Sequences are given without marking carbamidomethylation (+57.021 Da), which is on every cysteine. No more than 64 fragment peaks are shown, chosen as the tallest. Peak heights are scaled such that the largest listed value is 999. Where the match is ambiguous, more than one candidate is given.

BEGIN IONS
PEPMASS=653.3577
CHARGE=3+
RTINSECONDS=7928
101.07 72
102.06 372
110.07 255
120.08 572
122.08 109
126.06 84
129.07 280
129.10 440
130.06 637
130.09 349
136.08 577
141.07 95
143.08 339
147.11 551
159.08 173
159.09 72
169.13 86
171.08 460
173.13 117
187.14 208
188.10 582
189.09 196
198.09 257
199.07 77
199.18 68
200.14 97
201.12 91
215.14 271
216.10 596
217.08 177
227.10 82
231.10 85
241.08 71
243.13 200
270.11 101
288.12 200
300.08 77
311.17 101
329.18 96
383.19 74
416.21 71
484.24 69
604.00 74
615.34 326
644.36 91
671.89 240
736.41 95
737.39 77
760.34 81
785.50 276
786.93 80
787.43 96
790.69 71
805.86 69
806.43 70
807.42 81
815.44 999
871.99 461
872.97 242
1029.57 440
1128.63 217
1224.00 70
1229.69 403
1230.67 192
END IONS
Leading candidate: NTLGTEITVEDQLARGLK
Match probability: 0.99
Close rivals: none
Mods: none
Formula: C83H144N24O30
Mass error: +1.7 ppm
Organism: Homo sapiens
Observed mass: 1957.051 Da
Stretches of unproven order: E10-D11, Q12-L17
Marked peaks:
101.07 imm(Q)
102.06 imm(E)
129.10 y1-H2O
130.09 y1-NH3
141.07 internal GT-H2O
147.11 y1
159.08 internal GT
173.13 internal TV-CO
187.14 internal TL-CO
188.10 a2
198.09 b2-H2O
199.07 b2-NH3
201.12 internal TV
215.14 internal TL
216.10 b2
231.10 internal TE
243.13 internal EI
270.11 internal GTE-H2O
288.12 internal GTE
311.17 b3-H2O
329.18 b3
615.34 y17 3+
671.89 y12 2+
736.41 y13 2+
785.50 y7
786.93 y14 2+
787.43 y14 2+ isotope
815.44 y15 2+
871.99 y16 2+
1029.57 y9
1128.63 y10
1229.69 y11

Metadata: Sample from Homo sapiens. Recorded for this sample: method: Q Exactive, LC-MS/MS. Peptides were fragmented with HCD.